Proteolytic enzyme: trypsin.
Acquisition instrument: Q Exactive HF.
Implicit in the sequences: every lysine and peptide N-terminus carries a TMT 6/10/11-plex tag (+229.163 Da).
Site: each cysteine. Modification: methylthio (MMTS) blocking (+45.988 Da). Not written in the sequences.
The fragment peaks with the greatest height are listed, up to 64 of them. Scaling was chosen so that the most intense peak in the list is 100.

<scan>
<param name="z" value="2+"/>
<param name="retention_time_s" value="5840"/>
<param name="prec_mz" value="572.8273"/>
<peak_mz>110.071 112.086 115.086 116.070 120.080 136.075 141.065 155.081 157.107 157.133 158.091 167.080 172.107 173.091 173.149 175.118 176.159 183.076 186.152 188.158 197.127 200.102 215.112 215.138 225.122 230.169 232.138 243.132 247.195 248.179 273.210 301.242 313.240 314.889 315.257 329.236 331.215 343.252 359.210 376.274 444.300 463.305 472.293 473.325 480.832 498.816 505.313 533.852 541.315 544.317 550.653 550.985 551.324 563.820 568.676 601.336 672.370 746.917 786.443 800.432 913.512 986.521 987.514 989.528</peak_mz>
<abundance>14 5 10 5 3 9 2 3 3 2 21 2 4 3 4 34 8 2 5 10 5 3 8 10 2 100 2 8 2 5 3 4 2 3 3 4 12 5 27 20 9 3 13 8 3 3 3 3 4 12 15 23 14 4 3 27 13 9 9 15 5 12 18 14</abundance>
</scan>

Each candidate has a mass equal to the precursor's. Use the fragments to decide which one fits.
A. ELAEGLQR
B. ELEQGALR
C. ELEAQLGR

C.

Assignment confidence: very high
Peak labels: 230.169 whole tag; 175.118 y(1); 601.336 b(3); 359.210 b(1); 158.091 y(1)-17; 800.432 b(5); 472.293 b(2); 672.370 b(4); 544.317 y(5); 331.215 a(1); 786.443 y(7); 444.300 a(2); 215.112 y(2)-17; 112.086 R-17 immonium; 913.512 b(6); 563.820 p-18(2+); 157.107 y(1)-18; 232.138 y(2)